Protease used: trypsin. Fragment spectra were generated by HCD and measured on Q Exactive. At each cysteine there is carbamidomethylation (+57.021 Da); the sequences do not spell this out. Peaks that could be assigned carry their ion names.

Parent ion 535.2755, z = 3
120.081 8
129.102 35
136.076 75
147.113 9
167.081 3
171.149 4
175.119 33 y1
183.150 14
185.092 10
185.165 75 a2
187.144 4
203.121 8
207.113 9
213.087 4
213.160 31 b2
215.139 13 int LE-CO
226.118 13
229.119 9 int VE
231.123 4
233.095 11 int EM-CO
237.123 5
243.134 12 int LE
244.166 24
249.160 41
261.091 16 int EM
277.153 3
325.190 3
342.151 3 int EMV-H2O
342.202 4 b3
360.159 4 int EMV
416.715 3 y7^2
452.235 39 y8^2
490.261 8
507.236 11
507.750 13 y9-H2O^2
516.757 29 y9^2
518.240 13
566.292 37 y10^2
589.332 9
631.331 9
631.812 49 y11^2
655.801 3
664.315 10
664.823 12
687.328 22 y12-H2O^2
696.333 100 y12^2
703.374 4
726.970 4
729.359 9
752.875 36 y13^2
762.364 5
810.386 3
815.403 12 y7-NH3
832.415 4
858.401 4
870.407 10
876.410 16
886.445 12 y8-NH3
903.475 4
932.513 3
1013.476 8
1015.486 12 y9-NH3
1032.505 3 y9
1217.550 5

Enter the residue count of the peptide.
14 amino acid residues.

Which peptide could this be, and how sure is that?
VLEMVEAGSELRDR
Confidence in the match: 99%
Lower-ranked matches: n/a

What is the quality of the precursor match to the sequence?
We calculate m/z 535.2751, so the error is +0.7 ppm.

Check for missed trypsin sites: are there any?
Yes: after R12 (1 in all).

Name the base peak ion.
At m/z 696.333 the ion is y12^2, which denotes the last 12 residues (EMVEAGSELRDR), charge 2+.